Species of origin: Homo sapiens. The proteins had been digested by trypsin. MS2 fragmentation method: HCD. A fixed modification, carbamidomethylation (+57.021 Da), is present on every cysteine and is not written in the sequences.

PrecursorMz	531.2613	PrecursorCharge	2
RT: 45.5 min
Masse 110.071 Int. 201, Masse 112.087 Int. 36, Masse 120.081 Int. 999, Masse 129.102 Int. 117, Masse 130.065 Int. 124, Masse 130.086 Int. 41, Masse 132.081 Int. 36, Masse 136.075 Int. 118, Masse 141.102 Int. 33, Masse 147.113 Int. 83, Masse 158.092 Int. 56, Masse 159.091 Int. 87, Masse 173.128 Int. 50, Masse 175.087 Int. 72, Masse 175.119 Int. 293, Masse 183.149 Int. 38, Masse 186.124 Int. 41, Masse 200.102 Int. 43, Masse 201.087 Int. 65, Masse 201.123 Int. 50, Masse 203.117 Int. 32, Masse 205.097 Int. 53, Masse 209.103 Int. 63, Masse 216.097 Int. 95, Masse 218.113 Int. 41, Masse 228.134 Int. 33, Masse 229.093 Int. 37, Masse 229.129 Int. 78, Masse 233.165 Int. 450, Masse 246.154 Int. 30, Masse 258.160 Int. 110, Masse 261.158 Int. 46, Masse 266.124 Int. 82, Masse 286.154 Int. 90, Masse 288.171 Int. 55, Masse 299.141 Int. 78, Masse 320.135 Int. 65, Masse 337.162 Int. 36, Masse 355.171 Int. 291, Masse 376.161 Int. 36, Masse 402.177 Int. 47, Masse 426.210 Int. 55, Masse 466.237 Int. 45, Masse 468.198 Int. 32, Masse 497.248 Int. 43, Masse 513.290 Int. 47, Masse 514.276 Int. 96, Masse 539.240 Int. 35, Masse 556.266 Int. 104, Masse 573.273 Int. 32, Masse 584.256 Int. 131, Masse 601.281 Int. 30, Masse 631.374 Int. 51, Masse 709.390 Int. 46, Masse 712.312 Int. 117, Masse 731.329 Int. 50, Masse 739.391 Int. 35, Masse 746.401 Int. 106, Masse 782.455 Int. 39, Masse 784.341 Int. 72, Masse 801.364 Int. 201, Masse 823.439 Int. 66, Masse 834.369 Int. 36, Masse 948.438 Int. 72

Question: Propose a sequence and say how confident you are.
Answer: LFGGNFAHQA (99%)

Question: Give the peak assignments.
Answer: 110.071 is imm(H), 120.081 is imm(F), 200.102 is y2-H2O, 201.087 is y2-NH3, 205.097 is int FG, 209.103 is int AH, 218.113 is y2, 229.093 is int GGN, 233.165 is a2, 261.158 is b2, 266.124 is int HQ, 337.162 is y3-H2O, 355.171 is y3, 376.161 is int FGGN, 426.210 is y4, 573.273 is y5, 784.341 is y8-NH3, 801.364 is y8, 948.438 is y9

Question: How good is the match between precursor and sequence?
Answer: Compared with the calculated m/z (531.2618), the error amounts to -0.9 ppm.